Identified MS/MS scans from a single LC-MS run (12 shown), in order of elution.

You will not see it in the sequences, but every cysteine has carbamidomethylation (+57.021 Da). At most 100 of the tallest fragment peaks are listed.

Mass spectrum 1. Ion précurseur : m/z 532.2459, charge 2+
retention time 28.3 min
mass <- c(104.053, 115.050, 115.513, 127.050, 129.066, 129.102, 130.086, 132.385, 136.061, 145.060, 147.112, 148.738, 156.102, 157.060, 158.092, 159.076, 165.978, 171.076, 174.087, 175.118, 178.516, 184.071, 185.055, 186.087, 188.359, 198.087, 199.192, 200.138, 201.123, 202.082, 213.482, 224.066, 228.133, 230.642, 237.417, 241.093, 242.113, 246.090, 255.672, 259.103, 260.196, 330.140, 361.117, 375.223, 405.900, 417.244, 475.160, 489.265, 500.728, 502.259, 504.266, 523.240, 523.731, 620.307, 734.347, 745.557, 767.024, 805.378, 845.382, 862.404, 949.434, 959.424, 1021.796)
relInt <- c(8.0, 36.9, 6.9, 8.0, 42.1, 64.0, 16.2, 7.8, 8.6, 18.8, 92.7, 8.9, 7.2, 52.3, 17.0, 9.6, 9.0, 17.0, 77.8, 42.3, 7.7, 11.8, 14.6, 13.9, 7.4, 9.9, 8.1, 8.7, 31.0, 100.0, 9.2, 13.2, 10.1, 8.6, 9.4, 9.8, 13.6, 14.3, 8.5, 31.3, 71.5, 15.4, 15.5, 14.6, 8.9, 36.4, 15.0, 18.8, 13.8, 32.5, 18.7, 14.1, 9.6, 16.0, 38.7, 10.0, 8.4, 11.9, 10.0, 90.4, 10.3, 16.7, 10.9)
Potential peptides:
1. NSGANMNDLK | 99%
Chemical formula: C41H70N14O17S
Theoretical neutral mass: 1062.4764 Da
Interpreted peaks: 202.082 [b2]; 147.112 [y1]; 862.404 [y8]; 174.087 [a2]; 260.196 [y2]; 129.102 [y1-H2O]; 129.066 [internal GA]; 734.347 [y6]; 259.103 [b3]; 145.060 [internal SG]; 489.265 [y4]; 158.092 [internal AN-CO]; 130.086 [y1-NH3]; 620.307 [y5]; 361.117 [internal MND]; 330.140 [b4]; 475.160 [internal NMND]; 185.055 [b2-NH3]; 375.223 [y3]; 246.090 [internal NM]; 523.240 [prec-H2O^2+]; 186.087 [internal AN]; 805.378 [y7]; 184.071 [b2-H2O]; 949.434 [y9]; 845.382 [y8-NH3]; 241.093 [b3-H2O]; 523.731 [prec-NH3^2+]; 104.053 [imm M]; 127.050 [internal SG-H2O]

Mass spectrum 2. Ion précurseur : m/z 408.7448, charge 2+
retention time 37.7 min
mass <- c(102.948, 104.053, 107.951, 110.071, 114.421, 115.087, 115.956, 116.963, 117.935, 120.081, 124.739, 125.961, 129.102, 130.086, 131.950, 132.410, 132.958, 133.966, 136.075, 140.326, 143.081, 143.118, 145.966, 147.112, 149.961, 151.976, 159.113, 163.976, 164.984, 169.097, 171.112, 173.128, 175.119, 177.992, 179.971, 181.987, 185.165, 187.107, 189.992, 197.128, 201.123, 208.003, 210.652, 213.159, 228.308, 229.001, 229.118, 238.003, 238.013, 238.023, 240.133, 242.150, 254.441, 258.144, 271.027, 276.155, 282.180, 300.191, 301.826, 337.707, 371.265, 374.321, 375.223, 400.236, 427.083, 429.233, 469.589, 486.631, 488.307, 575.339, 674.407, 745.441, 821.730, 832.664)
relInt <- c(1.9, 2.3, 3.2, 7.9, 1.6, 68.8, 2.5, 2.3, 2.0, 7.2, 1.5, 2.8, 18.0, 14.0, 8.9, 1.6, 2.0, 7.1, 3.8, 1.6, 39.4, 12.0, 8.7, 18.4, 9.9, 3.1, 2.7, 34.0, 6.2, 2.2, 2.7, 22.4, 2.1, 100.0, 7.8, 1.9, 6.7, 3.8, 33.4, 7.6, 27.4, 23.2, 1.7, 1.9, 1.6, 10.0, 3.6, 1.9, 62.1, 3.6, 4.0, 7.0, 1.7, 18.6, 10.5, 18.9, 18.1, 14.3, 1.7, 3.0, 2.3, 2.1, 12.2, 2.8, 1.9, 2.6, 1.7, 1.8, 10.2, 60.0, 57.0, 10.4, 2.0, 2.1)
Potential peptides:
1. AAVSLVEK | 99%
Chemical formula: C36H65N9O12
Theoretical neutral mass: 815.4753 Da
From protein: Adenine phosphoribosyltransferase (Bm13892, A0A0K0IZE9)
Interpreted peaks: 115.087 [a2]; 575.339 [y5]; 674.407 [y6]; 143.081 [b2]; 276.155 [y2]; 258.144 [y2-H2O]; 147.112 [y1]; 282.180 [internal VSL-H2O]; 129.102 [y1-H2O]; 300.191 [internal VSL]; 130.086 [y1-NH3]; 375.223 [y3]; 745.441 [y7]; 488.307 [y4]; 242.150 [b3]; 337.707 [y6^2+]; 429.233 [internal SLVE]

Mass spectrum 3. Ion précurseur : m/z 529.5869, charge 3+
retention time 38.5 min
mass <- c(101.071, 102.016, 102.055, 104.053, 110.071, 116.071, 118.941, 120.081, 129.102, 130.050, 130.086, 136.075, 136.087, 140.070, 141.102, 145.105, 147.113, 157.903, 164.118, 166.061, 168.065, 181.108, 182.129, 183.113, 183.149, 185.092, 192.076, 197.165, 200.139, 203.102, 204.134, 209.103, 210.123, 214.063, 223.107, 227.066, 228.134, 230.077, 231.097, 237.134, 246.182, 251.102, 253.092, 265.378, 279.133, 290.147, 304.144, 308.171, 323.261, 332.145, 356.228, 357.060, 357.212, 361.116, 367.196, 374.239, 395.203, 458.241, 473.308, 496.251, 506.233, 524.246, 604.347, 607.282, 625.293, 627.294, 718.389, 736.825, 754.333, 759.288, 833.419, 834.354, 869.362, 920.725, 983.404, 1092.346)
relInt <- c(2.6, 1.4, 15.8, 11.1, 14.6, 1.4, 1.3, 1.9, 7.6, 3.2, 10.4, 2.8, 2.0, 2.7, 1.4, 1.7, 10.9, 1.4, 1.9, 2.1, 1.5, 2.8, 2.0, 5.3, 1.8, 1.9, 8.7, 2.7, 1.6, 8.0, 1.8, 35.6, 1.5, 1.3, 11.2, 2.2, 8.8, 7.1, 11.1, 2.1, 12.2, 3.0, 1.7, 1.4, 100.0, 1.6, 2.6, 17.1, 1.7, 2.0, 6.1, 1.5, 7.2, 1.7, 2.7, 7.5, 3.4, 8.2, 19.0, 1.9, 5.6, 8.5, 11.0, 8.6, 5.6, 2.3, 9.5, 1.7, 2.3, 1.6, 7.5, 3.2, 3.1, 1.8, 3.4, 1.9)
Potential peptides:
1. AHVSETEDNMVQVK | 99%
Chemical formula: C65H107N19O25S
Theoretical neutral mass: 1585.7406 Da
Interpreted peaks: 209.103 [b2]; 473.308 [y4]; 308.171 [b3]; 102.055 [imm E]; 110.071 [imm H]; 246.182 [y2]; 104.053 [imm M]; 231.097 [internal ET]; 604.347 [y5]; 147.113 [y1]; 130.086 [y1-NH3]; 718.389 [y6]; 228.134 [internal VQ]; 607.282 [b6-H2O]; 524.246 [b5]; 458.241 [internal MVQV]; 203.102 [internal ET-CO]; 129.102 [y1-H2O]; 374.239 [y3]; 833.419 [y7]; 357.212 [y3-NH3]; 230.077 [internal DN]; 356.228 [y3-H2O]; 625.293 [b6]; 506.233 [b5-H2O]; 983.404 [b9]; 395.203 [b4]; 869.362 [b8]; 181.108 [a2]; 304.144 [b6-H2O^2+]; 101.071 [imm Q]; 754.333 [b7]; 237.134 [internal HV]; 496.251 [a5]; 361.116 [internal DNM]; 200.139 [internal VQ-CO]

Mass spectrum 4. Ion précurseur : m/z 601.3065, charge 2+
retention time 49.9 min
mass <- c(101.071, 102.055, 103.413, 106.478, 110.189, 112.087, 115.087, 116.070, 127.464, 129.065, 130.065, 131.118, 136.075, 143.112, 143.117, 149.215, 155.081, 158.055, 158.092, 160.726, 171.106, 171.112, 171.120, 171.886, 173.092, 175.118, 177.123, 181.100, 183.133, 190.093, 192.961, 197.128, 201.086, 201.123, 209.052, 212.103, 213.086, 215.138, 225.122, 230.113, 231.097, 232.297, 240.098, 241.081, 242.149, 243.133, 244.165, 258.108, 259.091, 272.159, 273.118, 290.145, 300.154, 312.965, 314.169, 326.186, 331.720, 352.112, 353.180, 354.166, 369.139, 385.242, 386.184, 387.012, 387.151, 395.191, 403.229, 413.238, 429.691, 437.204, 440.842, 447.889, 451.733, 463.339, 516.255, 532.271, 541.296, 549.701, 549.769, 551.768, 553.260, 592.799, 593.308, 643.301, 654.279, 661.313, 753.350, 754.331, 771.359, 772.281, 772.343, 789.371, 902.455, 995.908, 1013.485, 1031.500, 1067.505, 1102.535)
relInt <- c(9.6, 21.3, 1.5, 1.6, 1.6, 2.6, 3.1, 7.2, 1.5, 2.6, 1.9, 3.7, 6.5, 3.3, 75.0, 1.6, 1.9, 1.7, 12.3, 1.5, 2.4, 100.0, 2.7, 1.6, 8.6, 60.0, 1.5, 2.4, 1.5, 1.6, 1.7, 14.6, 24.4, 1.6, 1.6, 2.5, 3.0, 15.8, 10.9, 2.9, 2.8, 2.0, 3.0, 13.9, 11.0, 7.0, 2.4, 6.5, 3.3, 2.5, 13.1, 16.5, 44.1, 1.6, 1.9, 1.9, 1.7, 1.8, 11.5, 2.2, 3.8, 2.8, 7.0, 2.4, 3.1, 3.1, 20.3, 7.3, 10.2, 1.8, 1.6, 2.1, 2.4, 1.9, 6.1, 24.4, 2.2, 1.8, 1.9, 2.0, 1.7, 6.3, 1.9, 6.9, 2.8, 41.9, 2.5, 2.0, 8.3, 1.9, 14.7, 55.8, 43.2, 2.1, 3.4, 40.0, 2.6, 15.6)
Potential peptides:
1. VAELQEEIDR | 99%
Chemical formula: C50H84N14O20
Theoretical neutral mass: 1200.5986 Da
From protein: BMA-LMN-1, isoform c (Bma-lmn-1, A0A1I9G628)
Interpreted peaks: 171.112 [b2]; 143.117 [a2]; 175.118 [y1]; 789.371 [y6]; 300.154 [b3]; 902.455 [y7]; 661.313 [y5]; 1031.500 [y8]; 201.086 [internal AE]; 532.271 [y4]; 102.055 [imm E]; 403.229 [y3]; 290.145 [y2]; 215.138 [internal EL-CO]; 1102.535 [y9]; 772.343 [y6-NH3]; 241.081 [internal EE-H2O]; 273.118 [y2-NH3]; 158.092 [y1-NH3]; 242.149 [internal LQ]; 225.122 [internal EL-H2O]; 101.071 [imm Q]; 173.092 [internal AE-CO]; 771.359 [y6-H2O]; 413.238 [b4]; 243.133 [internal EL]; 386.184 [y6-H2O^2+]; 643.301 [y5-H2O]; 258.108 [internal QE]; 516.255 [y8^2+]; 369.139 [internal QEE-H2O]; 1013.485 [y8-H2O]; 259.091 [internal EE]; 395.191 [y6^2+]; 387.151 [internal QEE]; 240.098 [internal QE-H2O]; 230.113 [internal QE-CO]; 385.242 [a4]; 231.097 [internal EE-CO]; 112.087 [imm R-NH3]; 272.159 [a3]; 451.733 [y7^2+]; 541.296 [b5]; 551.768 [y9^2+]; 314.169 [internal AEL]

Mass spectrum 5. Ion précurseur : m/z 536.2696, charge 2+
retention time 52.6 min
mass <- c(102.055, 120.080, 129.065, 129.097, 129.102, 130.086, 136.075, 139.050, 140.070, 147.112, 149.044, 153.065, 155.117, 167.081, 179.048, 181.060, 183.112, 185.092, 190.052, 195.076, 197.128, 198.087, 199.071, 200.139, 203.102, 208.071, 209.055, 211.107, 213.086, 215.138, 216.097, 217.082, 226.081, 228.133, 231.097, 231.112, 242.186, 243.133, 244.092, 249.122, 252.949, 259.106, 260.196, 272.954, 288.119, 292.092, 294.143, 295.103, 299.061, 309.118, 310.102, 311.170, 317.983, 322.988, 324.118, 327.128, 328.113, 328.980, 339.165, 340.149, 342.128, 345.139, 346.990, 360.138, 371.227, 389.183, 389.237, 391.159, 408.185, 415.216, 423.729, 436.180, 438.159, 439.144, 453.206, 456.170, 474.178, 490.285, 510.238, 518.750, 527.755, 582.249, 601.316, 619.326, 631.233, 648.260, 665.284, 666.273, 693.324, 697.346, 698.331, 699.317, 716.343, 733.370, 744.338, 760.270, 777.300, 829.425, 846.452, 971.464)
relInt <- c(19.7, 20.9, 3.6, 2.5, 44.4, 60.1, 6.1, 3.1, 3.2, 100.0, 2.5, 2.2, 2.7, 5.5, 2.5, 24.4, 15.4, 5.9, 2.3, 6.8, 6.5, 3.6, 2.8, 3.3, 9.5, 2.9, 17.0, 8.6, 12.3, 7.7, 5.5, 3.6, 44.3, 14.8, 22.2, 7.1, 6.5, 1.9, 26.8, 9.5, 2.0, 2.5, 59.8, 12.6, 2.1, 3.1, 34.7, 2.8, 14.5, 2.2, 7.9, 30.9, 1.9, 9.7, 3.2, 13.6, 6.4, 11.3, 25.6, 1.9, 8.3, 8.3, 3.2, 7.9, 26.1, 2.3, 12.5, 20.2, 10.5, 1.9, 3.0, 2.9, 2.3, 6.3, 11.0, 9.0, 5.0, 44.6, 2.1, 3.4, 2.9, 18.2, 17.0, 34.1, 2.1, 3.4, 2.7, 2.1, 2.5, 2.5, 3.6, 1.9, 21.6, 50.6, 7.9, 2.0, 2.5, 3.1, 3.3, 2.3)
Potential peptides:
1. [Gln->pyro-Glu]-QNLNETEIK | 99%
Chemical formula: C45H74N12O18
Theoretical neutral mass: 1070.5244 Da
From protein: L-lactate dehydrogenase (Bma-ldh-1, A0A0I9N7Y1)
Interpreted peaks: 147.112 [y1]; 130.086 [y1-NH3]; 260.196 [y2]; 733.370 [y6]; 490.285 [y4]; 129.102 [y1-H2O]; 226.081 [b2]; 619.326 [y5]; 311.170 [a3]; 244.092 [internal NE]; 371.227 [y3-H2O]; 339.165 [b3]; 231.097 [internal ET]; 716.343 [y6-NH3]; 102.055 [imm E]; 582.249 [b5]; 601.316 [y5-H2O]; 209.055 [b2-NH3]; 228.133 [internal NL]; 327.128 [internal NET-H2O]; 389.237 [y3]; 213.086 [internal ET-H2O]; 453.206 [b4]; 203.102 [internal ET-CO]; 345.139 [internal NET]; 342.128 [internal ETE-H2O]; 360.138 [internal ETE]; 215.138 [internal EI-CO]; 242.186 [y2-H2O]; 216.097 [internal NE-CO]; 474.178 [internal NETE]; 198.087 [a2]; 200.139 [internal NL-CO]; 846.452 [y7]; 829.425 [y7-NH3]; 423.729 [y7^2+]; 208.071 [b2-H2O]; 527.755 [prec-NH3^2+]; 436.180 [b4-NH3]; 665.284 [b6-H2O]; 666.273 [b6-NH3]; 243.133 [internal EI]; 415.216 [y7-NH3^2+]

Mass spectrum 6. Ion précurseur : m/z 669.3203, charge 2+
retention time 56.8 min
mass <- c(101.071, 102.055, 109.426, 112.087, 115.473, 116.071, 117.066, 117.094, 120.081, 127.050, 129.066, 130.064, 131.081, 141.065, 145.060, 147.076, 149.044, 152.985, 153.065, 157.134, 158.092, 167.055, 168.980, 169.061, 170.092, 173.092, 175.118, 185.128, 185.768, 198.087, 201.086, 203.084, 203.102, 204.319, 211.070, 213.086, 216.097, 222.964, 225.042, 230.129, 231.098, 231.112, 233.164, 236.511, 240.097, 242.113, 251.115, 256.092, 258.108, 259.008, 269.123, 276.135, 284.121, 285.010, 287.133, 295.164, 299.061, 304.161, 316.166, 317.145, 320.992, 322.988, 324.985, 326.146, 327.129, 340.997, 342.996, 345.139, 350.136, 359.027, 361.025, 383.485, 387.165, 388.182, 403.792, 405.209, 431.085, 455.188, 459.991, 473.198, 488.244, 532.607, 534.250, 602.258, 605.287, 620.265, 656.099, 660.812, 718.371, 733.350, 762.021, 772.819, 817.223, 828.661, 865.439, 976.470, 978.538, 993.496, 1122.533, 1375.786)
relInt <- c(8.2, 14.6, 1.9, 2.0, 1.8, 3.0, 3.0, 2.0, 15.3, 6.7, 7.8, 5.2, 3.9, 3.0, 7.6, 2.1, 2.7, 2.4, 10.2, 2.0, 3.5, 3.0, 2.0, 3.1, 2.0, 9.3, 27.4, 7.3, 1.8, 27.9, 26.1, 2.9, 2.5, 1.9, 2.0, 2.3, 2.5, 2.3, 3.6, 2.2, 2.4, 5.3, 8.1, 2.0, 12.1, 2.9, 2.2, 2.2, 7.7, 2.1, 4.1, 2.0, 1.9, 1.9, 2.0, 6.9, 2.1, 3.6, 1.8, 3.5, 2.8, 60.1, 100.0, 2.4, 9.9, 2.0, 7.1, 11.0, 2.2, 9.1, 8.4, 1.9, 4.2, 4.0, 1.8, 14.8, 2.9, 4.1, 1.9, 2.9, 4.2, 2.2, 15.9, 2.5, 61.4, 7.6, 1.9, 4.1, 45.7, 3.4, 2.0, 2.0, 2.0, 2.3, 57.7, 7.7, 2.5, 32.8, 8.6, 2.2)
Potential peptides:
1. GSAEQFIAETER | 99%
Chemical formula: C56H88N16O22
Theoretical neutral mass: 1336.6259 Da
Interpreted peaks: 605.287 [y5]; 865.439 [y7]; 718.371 [y6]; 993.496 [y8]; 198.087 [b3-H2O]; 175.118 [y1]; 201.086 [internal AE]; 534.250 [y4]; 120.081 [imm F]; 405.209 [y3]; 102.055 [imm E]; 240.097 [internal EQ-H2O]; 345.139 [b4]; 327.129 [b4-H2O]; 173.092 [internal AE-CO]; 1122.533 [y9]; 101.071 [imm Q]; 976.470 [y8-NH3]; 258.108 [internal EQ]; 145.060 [b2]; 620.265 [b6]; 185.128 [internal IA]; 127.050 [b2-H2O]; 488.244 [y8-H2O^2+]; 455.188 [b5-H2O]; 388.182 [y3-NH3]; 304.161 [y2]; 158.092 [y1-NH3]; 317.145 [a4]; 733.350 [b7]; 117.066 [a2]; 473.198 [b5]; 602.258 [b6-H2O]; 216.097 [b3]; 203.102 [internal ET-CO]; 231.098 [internal ET]; 213.086 [internal ET-H2O]; 157.134 [internal IA-CO]; 276.135 [internal QF]; 112.087 [imm R-NH3]; 287.133 [y2-NH3]

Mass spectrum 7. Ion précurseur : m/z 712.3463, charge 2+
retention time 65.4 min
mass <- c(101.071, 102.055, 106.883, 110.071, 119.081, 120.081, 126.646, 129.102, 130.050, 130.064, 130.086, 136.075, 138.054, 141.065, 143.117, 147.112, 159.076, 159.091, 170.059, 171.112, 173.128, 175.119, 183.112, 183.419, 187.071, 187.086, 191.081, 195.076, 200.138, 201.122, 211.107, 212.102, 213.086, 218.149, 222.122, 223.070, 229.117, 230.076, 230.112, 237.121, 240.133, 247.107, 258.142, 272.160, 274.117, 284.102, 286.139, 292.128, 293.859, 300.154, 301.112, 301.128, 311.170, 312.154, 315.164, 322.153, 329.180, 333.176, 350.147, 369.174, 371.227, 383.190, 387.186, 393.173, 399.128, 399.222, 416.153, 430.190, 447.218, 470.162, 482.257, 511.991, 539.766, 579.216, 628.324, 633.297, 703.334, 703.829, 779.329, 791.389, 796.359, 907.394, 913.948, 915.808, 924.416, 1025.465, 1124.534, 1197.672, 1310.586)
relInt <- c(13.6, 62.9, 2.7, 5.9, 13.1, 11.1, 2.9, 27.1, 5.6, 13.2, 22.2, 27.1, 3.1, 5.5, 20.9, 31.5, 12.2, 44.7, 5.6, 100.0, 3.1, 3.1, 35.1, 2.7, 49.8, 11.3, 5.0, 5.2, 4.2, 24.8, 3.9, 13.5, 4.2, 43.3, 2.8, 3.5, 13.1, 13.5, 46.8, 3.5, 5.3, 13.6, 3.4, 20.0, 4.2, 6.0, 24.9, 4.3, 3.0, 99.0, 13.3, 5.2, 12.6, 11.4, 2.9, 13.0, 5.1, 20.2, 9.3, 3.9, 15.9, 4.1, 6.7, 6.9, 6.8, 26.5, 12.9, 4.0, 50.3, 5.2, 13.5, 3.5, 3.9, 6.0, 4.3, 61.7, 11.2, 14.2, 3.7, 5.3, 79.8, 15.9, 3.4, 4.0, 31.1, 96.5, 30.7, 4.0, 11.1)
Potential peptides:
1. LGEVTQYWNDAK | 99%
Chemical formula: C64H94N16O21
Theoretical neutral mass: 1422.6779 Da
From protein: TAR DNA-binding protein 43 N-terminal domain-containing protein (Bm9363, A0A4E9F1C6)
Interpreted peaks: 171.112 [b2]; 300.154 [b3]; 1025.465 [y8]; 796.359 [y6]; 102.055 [imm E]; 633.297 [y5]; 447.218 [y4]; 187.071 [internal GE]; 230.112 [internal TQ]; 159.091 [imm W]; 218.149 [y2]; 147.112 [y1]; 924.416 [y7]; 1124.534 [y9]; 129.102 [y1-H2O]; 136.075 [imm Y]; 399.222 [b4]; 286.139 [internal GEV]; 201.122 [y2-NH3]; 130.086 [y1-NH3]; 143.117 [a2]; 333.176 [y3]; 272.160 [a3]; 371.227 [a4]; 907.394 [y7-NH3]; 703.829 [prec-NH3^2+]; 101.071 [imm Q]; 230.076 [internal ND]; 212.102 [internal TQ-H2O]; 482.257 [b5-H2O]; 301.112 [internal NDA]; 229.117 [internal EV]; 322.153 [internal YW-CO]; 416.153 [internal WND]; 311.170 [internal VTQ-H2O]; 159.076 [internal GE-CO]; 703.334 [prec-H2O^2+]; 1310.586 [y11]; 350.147 [internal YW]; 393.173 [internal TQY]; 387.186 [internal GEVT]; 579.216 [internal YWND]; 791.389 [b7]; 301.128 [internal WN]; 329.180 [internal VTQ]; 292.128 [internal QY]; 628.324 [b6]; 200.138 [y2-H2O]; 430.190 [y4-NH3]; 211.107 [internal EV-H2O]; 779.329 [y6-NH3]; 315.164 [y3-H2O]

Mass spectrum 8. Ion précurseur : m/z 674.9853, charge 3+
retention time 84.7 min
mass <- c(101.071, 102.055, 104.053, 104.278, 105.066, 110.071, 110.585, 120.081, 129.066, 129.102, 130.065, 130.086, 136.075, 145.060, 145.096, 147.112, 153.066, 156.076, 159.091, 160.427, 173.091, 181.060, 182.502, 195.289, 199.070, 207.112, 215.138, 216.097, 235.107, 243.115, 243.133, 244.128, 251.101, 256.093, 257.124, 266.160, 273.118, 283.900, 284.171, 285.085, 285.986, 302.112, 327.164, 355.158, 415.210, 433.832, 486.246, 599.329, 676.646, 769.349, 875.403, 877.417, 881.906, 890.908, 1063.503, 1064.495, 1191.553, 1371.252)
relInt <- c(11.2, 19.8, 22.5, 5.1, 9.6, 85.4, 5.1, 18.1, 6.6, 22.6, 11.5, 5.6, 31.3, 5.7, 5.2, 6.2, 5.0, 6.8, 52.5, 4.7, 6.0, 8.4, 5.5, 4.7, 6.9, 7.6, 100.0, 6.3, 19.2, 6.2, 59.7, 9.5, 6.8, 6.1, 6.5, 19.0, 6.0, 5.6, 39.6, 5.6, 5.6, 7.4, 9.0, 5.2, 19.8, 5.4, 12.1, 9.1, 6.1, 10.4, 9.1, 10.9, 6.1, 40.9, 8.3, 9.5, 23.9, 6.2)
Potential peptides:
1. LESGVMSQGAWDYLAMHK | 99%
Chemical formula: C89H135N23O27S2
Theoretical neutral mass: 2021.9339 Da
From protein: Bm7619 (Bm7619, A0A0H5SCY5)
Interpreted peaks: 215.138 [a2]; 110.071 [imm H]; 243.133 [b2]; 159.091 [imm W]; 890.908 [y16^2+]; 284.171 [y2]; 136.075 [imm Y]; 1191.553 [y10]; 129.102 [y1-H2O]; 104.053 [imm M]; 415.210 [y3]; 102.055 [imm E]; 266.160 [y2-H2O]; 486.246 [b5]; 101.071 [imm Q]; 877.417 [y7]; 769.349 [y13^2+]; 244.128 [internal SGV]; 599.329 [y5]; 1063.503 [y8]; 302.112 [internal WD]; 129.066 [internal GA]; 257.124 [internal QGA]; 216.097 [internal SQ]; 147.112 [y1]; 881.906 [y16-H2O^2+]; 273.118 [internal SQG]; 145.060 [internal SG]; 130.086 [y1-NH3]

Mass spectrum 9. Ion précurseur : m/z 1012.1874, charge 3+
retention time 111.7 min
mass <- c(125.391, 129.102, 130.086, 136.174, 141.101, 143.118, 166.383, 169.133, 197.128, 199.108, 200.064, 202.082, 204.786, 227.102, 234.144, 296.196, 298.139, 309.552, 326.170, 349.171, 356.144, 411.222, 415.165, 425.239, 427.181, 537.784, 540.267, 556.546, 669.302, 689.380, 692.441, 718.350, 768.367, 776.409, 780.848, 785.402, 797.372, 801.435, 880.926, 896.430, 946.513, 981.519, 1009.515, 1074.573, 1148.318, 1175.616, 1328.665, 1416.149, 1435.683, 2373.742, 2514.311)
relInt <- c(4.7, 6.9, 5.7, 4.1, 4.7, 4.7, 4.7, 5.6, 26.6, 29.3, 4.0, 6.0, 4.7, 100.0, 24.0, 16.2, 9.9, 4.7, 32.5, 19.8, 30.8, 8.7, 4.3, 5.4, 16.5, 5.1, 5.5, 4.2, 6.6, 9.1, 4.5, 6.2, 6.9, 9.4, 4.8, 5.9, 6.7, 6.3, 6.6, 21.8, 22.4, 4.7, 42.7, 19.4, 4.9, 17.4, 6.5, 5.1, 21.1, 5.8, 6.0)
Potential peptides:
1. VPVVDEEQLPEEAPEVVTGAGLSNLIDSK | 90%
Chemical formula: C132H216N32O49
Theoretical neutral mass: 3033.5394 Da
From protein: Eukaryotic translation initiation factor 2 subunit 2 (Bma-iftb-1, A0A0K0JG92)
Interpreted peaks: 227.102 [internal PE]; 1009.515 [b9]; 326.170 [internal PEV]; 356.144 [internal PEE]; 199.108 [internal PE-CO]; 197.128 [b2]; 234.144 [y2]; 946.513 [y9]; 896.430 [b8]; 1435.683 [b13]; 349.171 [y3]; 1074.573 [y11]; 1175.616 [y12]; 427.181 [internal PEEA]; 296.196 [b3]; 298.139 [internal EAP]; 776.409 [y7]; 689.380 [y6]; 411.222 [internal PVVD]; 768.367 [b7]; 129.102 [y1-H2O]; 669.302 [internal PVVDEE]; 202.082 [internal SN]; 130.086 [y1-NH3]; 169.133 [a2]; 540.267 [internal PVVDE]; 425.239 [internal PEVV]; 537.784 [y11^2+]; 981.519 [a9]

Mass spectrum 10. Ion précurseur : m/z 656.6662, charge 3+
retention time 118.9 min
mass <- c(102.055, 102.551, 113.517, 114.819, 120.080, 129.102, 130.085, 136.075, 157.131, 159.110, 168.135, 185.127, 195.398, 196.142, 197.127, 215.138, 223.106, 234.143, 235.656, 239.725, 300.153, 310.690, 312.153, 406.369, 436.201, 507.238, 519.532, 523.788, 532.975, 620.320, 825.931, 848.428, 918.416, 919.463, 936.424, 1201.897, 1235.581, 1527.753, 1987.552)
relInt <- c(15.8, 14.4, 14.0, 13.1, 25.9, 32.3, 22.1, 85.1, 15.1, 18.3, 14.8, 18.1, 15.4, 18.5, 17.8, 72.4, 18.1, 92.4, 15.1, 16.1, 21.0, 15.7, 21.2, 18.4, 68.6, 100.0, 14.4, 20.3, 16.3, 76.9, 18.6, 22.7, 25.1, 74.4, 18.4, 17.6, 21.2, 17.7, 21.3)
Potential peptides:
1. ELSYIENSLADILASDSK | 90%
Chemical formula: C85H138N20O33
Theoretical neutral mass: 1966.9735 Da
From protein: Sialin (bma-slc-17.2.1, A0A0H5S4S7)
Interpreted peaks: 507.238 [y5]; 234.143 [y2]; 136.075 [imm Y]; 620.320 [y6]; 919.463 [y9]; 215.138 [a2]; 436.201 [y4]; 129.102 [y1-H2O]; 918.416 [b8-H2O]; 848.428 [y8]; 130.085 [y1-NH3]; 312.153 [b3-H2O]; 1235.581 [b11]; 300.153 [internal LAD]; 936.424 [b8]; 185.127 [internal LA]; 102.055 [a1]; 157.131 [internal LA-CO]

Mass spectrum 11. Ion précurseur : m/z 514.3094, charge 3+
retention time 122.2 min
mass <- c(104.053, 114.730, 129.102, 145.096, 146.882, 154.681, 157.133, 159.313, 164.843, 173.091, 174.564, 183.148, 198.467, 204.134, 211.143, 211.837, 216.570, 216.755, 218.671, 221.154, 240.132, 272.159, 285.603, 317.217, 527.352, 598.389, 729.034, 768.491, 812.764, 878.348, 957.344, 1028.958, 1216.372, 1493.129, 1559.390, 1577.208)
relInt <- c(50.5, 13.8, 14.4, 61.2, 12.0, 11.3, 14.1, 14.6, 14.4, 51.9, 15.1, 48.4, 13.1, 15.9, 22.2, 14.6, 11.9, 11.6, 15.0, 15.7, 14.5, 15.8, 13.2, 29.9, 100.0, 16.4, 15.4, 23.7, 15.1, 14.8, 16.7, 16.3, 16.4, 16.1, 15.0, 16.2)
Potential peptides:
1. TALASVVMGLAPILGK | 90%
Chemical formula: C70H125N17O19S
Theoretical neutral mass: 1539.9058 Da
From protein: Protein phosphatase PP2A regulatory subunit A (bma-paa-1, A0A0J9XLP4)
Interpreted peaks: 527.352 [y5]; 145.096 [a2]; 173.091 [b2]; 104.053 [imm M]; 183.148 [internal PI-CO]; 317.217 [y3]; 768.491 [y8]; 211.143 [internal PI]; 598.389 [y6]; 204.134 [y2]; 272.159 [internal LAS]; 129.102 [y1-H2O]

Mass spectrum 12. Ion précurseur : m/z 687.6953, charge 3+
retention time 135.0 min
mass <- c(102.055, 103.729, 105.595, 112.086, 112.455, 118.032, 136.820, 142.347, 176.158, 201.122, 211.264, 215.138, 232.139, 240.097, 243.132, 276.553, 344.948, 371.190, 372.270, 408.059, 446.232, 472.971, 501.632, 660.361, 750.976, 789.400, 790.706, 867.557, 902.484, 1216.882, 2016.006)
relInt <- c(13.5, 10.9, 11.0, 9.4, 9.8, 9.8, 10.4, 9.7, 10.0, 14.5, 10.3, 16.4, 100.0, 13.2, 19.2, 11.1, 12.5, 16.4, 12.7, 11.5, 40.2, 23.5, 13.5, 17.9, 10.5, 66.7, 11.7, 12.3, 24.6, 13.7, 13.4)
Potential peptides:
1. VTTSTADILEQLETIVDGR | 90%
Chemical formula: C87H149N23O34
Theoretical neutral mass: 2060.0637 Da
From protein: Bm2764 (Bm2764, A0A0I9NAT9)
Interpreted peaks: 232.139 [y2]; 789.400 [b8]; 446.232 [y4]; 902.484 [b9]; 243.132 [internal LE]; 660.361 [y6]; 371.190 [b4-H2O]; 215.138 [internal TI]; 201.122 [b2]; 102.055 [imm E]; 112.086 [imm R-NH3]

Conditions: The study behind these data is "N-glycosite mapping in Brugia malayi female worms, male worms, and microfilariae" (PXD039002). The sample material stems from Brugia malayi. Conditions of this sample: material: whole worms; time: adult female; treatment: PNGase F deglycosylation in 18O water; extract: total tryptic peptides (no enrichment). The protease here was trypsin. Spectra were recorded on Q Exactive using HCD fragmentation.